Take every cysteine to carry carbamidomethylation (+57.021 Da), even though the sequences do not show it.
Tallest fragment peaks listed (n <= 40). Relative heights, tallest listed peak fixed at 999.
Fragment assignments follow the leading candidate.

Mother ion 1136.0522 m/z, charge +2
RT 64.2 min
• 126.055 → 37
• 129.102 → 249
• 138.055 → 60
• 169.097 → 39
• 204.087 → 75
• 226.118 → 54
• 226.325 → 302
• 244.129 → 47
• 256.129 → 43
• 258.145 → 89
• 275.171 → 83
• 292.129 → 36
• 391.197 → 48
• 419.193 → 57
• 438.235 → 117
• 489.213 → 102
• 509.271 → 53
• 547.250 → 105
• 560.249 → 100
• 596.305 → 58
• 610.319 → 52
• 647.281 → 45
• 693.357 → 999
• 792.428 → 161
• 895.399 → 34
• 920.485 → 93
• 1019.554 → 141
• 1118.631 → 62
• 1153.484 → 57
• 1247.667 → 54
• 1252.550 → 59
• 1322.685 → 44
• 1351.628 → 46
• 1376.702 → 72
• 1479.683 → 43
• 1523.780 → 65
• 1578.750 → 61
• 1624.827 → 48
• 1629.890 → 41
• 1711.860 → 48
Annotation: 275.17 (y2), 438.24 (y3), 509.27 (y4), 596.31 (y5), 693.36 (y6), 792.43 (y7), 920.49 (y8), 1019.55 (y9), 1118.63 (y10), 1247.67 (y11), 1376.70 (y12), 1523.78 (y13), 1624.83 (y14), 1711.86 (y15), 489.21 (b4), 560.25 (b5), 647.28 (b6), 895.40 (b8), 1153.48 (b10), 1252.55 (b11), 1351.63 (b12), 1479.68 (b13), 1578.75 (b14), 129.10 (y1-H2O), 258.15 (y2-NH3), 244.13 (internal DK), 256.13 (internal PSA), 292.13 (internal YQ), 419.19 (internal PSAY), 547.25 (internal PSAYQ)
Possible sequences: {"MDKNASTFEEVVQVPSAYQK": "99%"}
PTMs: none
Chemical formula: C99H155N25O34S
Monoisotopic mass: 2270.0889 Da
Precursor error: +0.4 ppm
Explained intensity: 81%
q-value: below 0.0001
Measured neutral mass: 2270.090 Da

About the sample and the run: Sample: Rattus norvegicus. Sample details: strain: Brown Norway; material: visual cortex. Digestion enzyme: trypsin. Acquired on Orbitrap Exploris 480.